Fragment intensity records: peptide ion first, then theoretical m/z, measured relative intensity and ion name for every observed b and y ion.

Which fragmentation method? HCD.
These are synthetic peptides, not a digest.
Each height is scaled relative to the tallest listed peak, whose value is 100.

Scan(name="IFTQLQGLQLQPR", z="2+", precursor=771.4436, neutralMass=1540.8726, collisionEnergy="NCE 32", mz_values=[175.119,261.160,272.172,362.207,400.230,470.272,490.266,513.314,526.814,603.350,641.373,731.409,754.457,788.430,811.478,901.514,939.537,1052.621,1180.680,1281.727,1428.796], intensity_values=[9,47,73,12,28,1,19,25,2,8,38,2,16,2,100,1,86,54,17,25,2], label=["y1","b2","y2","b3","y3","y8^2","b4","y4","y9^2","b5","y5","b6","y6","b7","y7","b8","y8","y9","y10","y11","y12"])

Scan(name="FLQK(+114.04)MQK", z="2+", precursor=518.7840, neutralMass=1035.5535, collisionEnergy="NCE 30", mz_values=[147.113,261.160,275.171,388.708,389.218,406.212,445.250,631.356,648.350,762.397,776.408,889.492], intensity_values=[40,28,9,10,6,23,19,6,42,4,100,24], label=["y1","b2","y2","y5^2","b3","y3","y6^2","b4","y4","b5","y5","y6"])

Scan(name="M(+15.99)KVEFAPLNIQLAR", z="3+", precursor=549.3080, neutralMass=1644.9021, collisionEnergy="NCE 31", mz_values=[175.119,246.156,276.138,300.695,326.162,359.240,361.681,375.206,410.207,462.785,466.749,487.299,504.249,523.771,580.313,600.383,651.317,714.426,722.354,827.510,924.562,932.491,1046.534], intensity_values=[12,9,5,3,2,21,7,5,15,39,2,63,5,2,2,36,17,100,82,23,29,9,10], label=["y1","y2","b2","y5^2","b5^2","y3","b6^2","b3","b7^2","y8^2","b8^2","y4","b4","b9^2","b10^2","y5","b5","y6","b6","y7","y8","b8","b9"])

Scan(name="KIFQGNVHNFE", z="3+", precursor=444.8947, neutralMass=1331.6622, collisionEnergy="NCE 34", mz_values=[148.060,242.186,259.160,295.129,389.255,462.756,517.313,519.778,546.231,574.335,593.312,645.299,688.378,787.446,816.363,924.505], intensity_values=[100,18,4,6,17,31,3,43,6,3,3,3,3,13,2,2], label=["y1","b2","b4^2","y2","b3","b8^2","b4","b9^2","y4","b5","b10^2","y5","b6","b7","y7","b8"])

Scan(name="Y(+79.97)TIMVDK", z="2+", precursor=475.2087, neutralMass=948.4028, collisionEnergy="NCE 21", mz_values=[147.113,262.140,303.170,345.085,361.208,458.169,492.249,589.209,605.333,688.278,706.380], intensity_values=[22,69,3,37,52,35,100,17,86,10,22], label=["y1","y2","y5^2","b2","y3","b3","y4","b4","y5","b5","y6"])

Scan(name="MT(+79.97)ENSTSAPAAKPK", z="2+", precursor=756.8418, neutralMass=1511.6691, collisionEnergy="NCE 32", mz_values=[147.113,244.166,313.062,372.261,443.298,479.272,514.335,536.293,600.815,611.388,682.425,769.457,870.504,957.536,1071.579,1200.622], intensity_values=[6,89,4,23,7,3,3,7,10,100,30,59,49,42,43,10], label=["y1","y2","b2","y3","y4","y10^2","y5","y11^2","y12^2","y6","y7","y8","y9","y10","y11","y12"])

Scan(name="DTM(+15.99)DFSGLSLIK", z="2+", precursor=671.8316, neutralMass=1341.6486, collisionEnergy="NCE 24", mz_values=[147.113,217.082,260.197,364.117,373.281,460.313,479.144,563.794,573.397,614.318,626.213,630.419,713.245,717.451,770.266,864.519,883.350,970.382,979.546,1083.466,1126.581,1196.550], intensity_values=[27,15,19,18,10,33,33,91,6,24,20,43,9,100,3,49,8,3,82,3,22,5], label=["y1","b2","y2","b3","y3","y4","b4","y10^2","y5","y11^2","b5","y6","b6","y7","b7","y8","b8","b9","y9","b10","y10","b11"])

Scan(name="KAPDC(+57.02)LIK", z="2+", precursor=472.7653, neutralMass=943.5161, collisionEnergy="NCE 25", mz_values=[147.113,200.139,260.197,373.199,408.718,412.219,533.312,572.250,648.339,685.334,745.391,798.418,816.428], intensity_values=[10,19,2,21,2,5,10,2,3,6,100,9,35], label=["y1","b2","y2","y6^2","y7^2","b4","y4","b5","y5","b6","y6","b7","y7"])

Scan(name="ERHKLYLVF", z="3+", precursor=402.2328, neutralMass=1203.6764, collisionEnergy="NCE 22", mz_values=[166.086,265.155,286.151,414.230,423.210,470.772,520.306,664.389], intensity_values=[69,3,2,3,2,39,100,2], label=["y1","y2","b2","b6^2","b3","b7^2","b8^2","b5"])

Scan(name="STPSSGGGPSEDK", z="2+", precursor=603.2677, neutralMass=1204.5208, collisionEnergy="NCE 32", mz_values=[147.113,189.087,262.140,373.172,509.228,559.752,575.267,632.289,689.310,746.332,815.353,833.364,920.396,1017.448], intensity_values=[5,10,7,1,100,1,4,3,6,13,2,27,24,26], label=["y1","b2","y2","b4","y11^2","y12^2","y5","y6","y7","y8","b10","y9","y10","y11"])